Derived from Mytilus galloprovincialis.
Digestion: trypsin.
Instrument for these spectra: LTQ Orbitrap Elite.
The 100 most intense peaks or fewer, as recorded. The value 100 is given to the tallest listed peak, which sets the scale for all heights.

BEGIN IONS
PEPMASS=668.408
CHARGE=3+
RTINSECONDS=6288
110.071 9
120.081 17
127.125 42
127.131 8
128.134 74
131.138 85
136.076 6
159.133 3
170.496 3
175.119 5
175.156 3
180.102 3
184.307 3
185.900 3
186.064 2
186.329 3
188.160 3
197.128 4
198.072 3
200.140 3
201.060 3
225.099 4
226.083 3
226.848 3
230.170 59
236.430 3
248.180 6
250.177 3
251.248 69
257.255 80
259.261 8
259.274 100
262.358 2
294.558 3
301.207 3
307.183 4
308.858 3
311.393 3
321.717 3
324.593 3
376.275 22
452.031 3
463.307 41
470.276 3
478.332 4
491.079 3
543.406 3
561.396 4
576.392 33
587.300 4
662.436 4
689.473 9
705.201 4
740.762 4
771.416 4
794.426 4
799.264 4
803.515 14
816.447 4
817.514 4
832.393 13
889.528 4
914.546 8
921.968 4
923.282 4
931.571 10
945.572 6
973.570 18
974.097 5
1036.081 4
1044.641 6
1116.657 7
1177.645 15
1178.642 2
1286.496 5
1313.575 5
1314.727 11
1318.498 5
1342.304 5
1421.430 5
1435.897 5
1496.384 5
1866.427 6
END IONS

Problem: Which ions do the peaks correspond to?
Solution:
reporter ion	127.125
reporter ion	127.131
reporter ion	128.134
reporter ion	131.138
cleaved tag	230.170
y1	376.275
y2	463.307
y3	576.392
y4	689.473
y5	803.515
a3	817.514
y6-NH3	914.546
y6	931.571
a4	945.572
b4	973.570
b7	1314.727

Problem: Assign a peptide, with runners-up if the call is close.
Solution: (+229.16)-K(+229.16)EEQVQNLISK(+229.16) (prob. 99%)